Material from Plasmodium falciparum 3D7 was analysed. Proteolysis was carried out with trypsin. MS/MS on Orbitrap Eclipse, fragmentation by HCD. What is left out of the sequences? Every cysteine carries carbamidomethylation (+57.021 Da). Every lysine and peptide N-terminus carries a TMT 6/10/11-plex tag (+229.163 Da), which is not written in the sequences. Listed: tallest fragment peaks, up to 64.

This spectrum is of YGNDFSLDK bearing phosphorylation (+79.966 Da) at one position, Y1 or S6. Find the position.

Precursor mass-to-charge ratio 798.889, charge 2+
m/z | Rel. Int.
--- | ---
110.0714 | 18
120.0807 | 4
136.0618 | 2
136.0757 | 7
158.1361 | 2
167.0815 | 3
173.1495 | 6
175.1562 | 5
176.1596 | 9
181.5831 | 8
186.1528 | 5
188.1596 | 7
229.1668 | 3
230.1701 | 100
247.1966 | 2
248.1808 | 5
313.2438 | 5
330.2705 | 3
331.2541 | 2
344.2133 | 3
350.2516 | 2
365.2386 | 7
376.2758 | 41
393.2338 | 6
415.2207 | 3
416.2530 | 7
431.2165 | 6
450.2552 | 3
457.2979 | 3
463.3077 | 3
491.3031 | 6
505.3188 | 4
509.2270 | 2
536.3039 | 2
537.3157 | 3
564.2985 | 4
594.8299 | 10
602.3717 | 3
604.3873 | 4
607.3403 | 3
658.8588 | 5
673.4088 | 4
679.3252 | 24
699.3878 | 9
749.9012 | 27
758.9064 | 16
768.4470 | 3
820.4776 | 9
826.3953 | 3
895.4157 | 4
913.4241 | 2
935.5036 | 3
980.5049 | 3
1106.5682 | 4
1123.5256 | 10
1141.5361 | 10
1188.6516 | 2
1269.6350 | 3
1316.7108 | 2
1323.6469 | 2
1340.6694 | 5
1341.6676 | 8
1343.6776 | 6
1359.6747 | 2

When tested against b1 at 393.2338, b3 at 564.2985 and b4 at 679.3252, the placement at S6 holds and the placement at Y1 does not. Position of the modification: S6. Written out: YGNDFS(+79.97)LDK.

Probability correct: 99%
Identified fragments: immonium F at 120.0807 | immonium Y at 136.0757 | whole tag at 230.1701 | a1 at 365.2386 | y1 at 376.2758 | b1 at 393.2338 | b2 at 450.2552 | y2 at 491.3031 | a3 at 536.3039 | b3 at 564.2985 | y3 at 604.3873 | y4-98 at 673.4088 | b4 at 679.3252 | parent-98^2+ at 749.9012 | y5-98 at 820.4776 | b5 at 826.3953 | b6-98 at 895.4157 | y6-98 at 935.5036 | y8-98 at 1106.5682 | b8-98 at 1123.5256